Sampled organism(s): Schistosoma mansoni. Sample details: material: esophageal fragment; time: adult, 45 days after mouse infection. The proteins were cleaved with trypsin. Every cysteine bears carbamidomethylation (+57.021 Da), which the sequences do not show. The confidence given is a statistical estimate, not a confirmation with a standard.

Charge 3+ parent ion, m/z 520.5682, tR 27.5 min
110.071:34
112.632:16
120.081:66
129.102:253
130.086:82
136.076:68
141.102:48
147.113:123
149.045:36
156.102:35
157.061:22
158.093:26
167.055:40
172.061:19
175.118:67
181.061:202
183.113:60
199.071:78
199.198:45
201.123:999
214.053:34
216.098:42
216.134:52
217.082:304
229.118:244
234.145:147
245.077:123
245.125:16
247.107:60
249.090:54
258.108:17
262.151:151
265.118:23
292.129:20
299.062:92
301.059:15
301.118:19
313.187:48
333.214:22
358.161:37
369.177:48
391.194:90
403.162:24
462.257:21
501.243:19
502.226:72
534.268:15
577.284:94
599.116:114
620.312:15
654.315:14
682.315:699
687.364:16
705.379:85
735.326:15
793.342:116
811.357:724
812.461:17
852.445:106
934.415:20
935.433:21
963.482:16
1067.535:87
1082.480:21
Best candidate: DETM[+15.9949]SQFKDEVSK
Probability correct: 0.99
Mass error: +0.4 ppm; Explained intensity: 26%; Cleavages seen: 9 of 12; Source protein: Cofilin (G4LZY0); Residues: 45-57; Precursor neutral mass: 1558.683 Da
Labelled peaks:
120.081  F immonium
129.102  y1-H2O
130.086  y1-NH3
147.113  y1
216.134  y2-H2O
217.082  a2
234.145  y2
245.077  b2
333.214  y3
462.257  y4
534.268  y9^2+
577.284  y5
687.364  y6-H2O
705.379  y6
852.445  y7
963.482  y8-NH3
1067.535  y9
Probable second peptide in the scan: DLEYQESR, 2+, precursor 520.24. Ions: y1 175.118, b2 229.118, y2 262.151, b3 358.161, y3 391.194, y5 682.315, y6 811.357